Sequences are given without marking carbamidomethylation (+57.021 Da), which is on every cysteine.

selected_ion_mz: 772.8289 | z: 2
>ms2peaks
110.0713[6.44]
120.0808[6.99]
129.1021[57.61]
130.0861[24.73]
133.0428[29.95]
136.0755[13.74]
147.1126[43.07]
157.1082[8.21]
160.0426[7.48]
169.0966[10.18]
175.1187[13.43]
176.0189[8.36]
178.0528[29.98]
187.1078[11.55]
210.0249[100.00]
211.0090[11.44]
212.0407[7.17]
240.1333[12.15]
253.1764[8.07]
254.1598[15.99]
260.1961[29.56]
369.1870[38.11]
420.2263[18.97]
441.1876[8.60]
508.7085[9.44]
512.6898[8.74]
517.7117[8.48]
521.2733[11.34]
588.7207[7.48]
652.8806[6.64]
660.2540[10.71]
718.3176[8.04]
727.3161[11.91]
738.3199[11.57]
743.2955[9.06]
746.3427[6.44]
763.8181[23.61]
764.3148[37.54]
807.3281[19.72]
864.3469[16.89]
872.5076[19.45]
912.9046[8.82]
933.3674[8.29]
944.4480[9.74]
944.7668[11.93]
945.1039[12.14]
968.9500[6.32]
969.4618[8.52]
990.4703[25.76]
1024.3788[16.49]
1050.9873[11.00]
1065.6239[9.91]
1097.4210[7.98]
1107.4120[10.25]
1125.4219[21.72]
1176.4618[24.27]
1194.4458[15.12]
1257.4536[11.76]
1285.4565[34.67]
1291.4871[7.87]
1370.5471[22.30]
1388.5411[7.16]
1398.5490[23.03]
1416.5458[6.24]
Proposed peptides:
#1 RPDCMFGCTCLK, 99%
Modifications: only the fixed ones | Chemical formula: C62H101N19O19S4 | Calculated mass: 1543.6404 Da | Error: +1.8 ppm | Matched intensity: 55% | Bond coverage: 10 of 11 | Protein: MAX gene-associated protein (Mga, A2AWL7) | Organism: Mus musculus | Measured neutral mass: 1543.643 Da
Fragment ions: 147.11 y1 | 260.20 y2 | 420.23 y3 | 521.27 y4 | 738.32 y6 | 1176.46 y9 | 1291.49 y10 | 1388.54 y11 | 254.16 b2 | 369.19 b3 | 660.25 b5 | 807.33 b6 | 864.35 b7 | 1024.38 b8 | 512.69 b8^2+ | 1125.42 b9 | 1285.46 b10 | 1398.55 b11 | 129.10 y1-H2O | 130.09 y1-NH3 | 1370.55 y11-H2O | 1107.41 b9-H2O | 1097.42 a9 | 1257.45 a10 | 763.82 precursor-H2O^2+ | 764.31 precursor-NH3^2+ | 120.08 F immonium | 133.04 C(cam) immonium

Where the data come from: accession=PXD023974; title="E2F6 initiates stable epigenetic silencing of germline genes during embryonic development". Derived from Mus musculus. Experimental condition: strain: E14TG2a embryonic stem cells; material: nuclear extract; genotype: 3xHA-E2F6 expressing; treatment: anti-HA immunoprecipitation. Acquisition was done on Q Exactive Plus.